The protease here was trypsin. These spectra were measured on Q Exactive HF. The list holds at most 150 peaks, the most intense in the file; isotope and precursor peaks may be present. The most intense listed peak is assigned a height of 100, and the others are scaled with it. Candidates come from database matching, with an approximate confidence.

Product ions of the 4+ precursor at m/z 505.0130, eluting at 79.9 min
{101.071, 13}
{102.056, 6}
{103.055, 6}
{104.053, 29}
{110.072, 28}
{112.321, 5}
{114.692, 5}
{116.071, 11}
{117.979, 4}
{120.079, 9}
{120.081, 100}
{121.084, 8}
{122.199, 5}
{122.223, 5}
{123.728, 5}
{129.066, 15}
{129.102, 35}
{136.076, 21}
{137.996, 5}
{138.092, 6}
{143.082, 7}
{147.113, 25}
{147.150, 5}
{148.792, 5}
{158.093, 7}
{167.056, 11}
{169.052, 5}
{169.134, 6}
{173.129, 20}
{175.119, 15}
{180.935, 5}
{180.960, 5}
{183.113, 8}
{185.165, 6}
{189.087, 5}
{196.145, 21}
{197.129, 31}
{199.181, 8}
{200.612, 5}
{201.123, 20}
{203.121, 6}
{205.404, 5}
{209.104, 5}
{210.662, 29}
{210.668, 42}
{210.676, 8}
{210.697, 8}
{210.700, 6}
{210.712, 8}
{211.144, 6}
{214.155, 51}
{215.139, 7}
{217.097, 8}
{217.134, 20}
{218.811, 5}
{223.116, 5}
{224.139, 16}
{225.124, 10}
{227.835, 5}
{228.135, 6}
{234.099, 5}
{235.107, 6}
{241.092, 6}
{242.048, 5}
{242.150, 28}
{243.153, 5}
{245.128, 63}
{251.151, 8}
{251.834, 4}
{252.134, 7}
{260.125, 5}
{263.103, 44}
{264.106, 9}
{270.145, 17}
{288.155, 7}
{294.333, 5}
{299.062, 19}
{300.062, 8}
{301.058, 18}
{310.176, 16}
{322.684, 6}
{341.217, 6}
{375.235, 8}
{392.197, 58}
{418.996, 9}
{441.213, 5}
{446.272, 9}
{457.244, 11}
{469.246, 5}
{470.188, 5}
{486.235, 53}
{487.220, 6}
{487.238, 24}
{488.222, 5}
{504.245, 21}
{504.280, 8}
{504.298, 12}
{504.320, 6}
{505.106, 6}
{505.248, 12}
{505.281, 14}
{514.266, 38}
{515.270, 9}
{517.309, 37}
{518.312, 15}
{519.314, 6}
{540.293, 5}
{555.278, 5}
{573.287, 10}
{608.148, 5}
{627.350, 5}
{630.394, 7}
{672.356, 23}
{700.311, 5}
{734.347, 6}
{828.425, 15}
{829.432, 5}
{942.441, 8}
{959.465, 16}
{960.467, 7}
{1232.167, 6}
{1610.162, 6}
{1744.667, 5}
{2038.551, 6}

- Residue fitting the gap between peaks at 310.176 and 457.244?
  A residue mass of 147.068, that of phenylalanine (F), matches the observed gap of 147.068.

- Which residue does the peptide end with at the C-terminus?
  It is lysine (K).

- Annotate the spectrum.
  y1 = 147.113; y2 = 310.176; y3 = 457.244; y4 = 514.266; y5 = 627.350; y7 = 828.425; y8 = 959.465; b5 = 573.287; b6 = 672.356; y1-H2O = 129.102; y8-NH3 = 942.441; b5-H2O = 555.278; internal VST-H2O = 270.145; internal VST = 288.155; imm M = 104.053; imm F = 120.081; imm Y = 136.076; imm F isotope = 121.084; y4 isotope = 515.270; y7 isotope = 829.432; y8 isotope = 960.467

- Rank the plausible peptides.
  LKDDTVVSTVMSNLGFYK
P(correct): 0.99